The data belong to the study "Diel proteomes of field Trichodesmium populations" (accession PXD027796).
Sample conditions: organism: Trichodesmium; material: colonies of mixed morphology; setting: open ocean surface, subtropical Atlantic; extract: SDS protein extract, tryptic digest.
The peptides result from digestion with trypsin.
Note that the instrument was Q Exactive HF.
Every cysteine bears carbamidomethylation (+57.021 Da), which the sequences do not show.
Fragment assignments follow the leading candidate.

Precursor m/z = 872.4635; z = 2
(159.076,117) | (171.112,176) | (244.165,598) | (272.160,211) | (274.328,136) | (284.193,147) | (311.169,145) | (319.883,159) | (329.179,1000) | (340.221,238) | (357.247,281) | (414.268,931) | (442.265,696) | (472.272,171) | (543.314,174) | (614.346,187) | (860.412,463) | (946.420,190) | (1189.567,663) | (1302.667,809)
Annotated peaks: b2 159.076, int. GL 171.112, y2 244.165, b3 272.160, int. LGI 284.193, b4-H2O 311.169, b4 329.179, y3-NH3 340.221, y3 357.247, a5 414.268, b5 442.265, y4 472.272, y5 543.314, y6 614.346, y8 860.412, y11 1189.567, y12 1302.667
Likeliest peptide: TGLGIITEVMDAADLPK
How sure: high, 99%
Modified residues: none; Theoretical neutral mass: 1742.9124 Da; Neutral mass: 1742.912 Da; Residues the ladder does not order: T1-G2, T7-V9, M10-D11, P16-K17